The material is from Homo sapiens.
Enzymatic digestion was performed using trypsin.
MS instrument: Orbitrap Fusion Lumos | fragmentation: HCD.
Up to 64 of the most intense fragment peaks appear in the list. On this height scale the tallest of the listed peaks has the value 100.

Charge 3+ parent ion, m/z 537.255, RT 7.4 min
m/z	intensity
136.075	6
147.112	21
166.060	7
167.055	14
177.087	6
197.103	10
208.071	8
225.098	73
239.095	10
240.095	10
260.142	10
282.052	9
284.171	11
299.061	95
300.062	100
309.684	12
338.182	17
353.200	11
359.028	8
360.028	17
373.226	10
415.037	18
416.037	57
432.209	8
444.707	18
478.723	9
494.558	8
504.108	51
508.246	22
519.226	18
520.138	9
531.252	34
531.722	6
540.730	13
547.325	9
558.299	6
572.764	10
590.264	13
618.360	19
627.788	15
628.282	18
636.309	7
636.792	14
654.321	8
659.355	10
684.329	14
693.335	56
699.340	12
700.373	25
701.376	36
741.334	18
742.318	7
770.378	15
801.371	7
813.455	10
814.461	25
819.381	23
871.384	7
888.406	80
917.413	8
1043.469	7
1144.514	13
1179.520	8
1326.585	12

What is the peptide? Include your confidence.
SHIQTSHC(+57.02)EVFHK [0.99]

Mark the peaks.
b2 at 225.098 | y11^2 at 693.335 | prec-H2O^3 at 531.252 | y6 at 819.381 | y12^3 at 508.246 | y1 at 147.112 | y10-NH3^2 at 628.282 | b3 at 338.182 | y10-H2O^2 at 627.788 | y10^2 at 636.792 | y11-H2O^2 at 684.329 | y9 at 1144.514 | b9^2 at 540.730 | b10^2 at 590.264 | b11 at 1326.585 | y2 at 284.171 | a2 at 197.103 | y5 at 659.355 | y9^2 at 572.764 | y7^2 at 478.723 | b10 at 1179.520 | b6 at 654.321 | y6-H2O at 801.371 | y8 at 1043.469 | b6-H2O at 636.309 | b9-H2O^2 at 531.722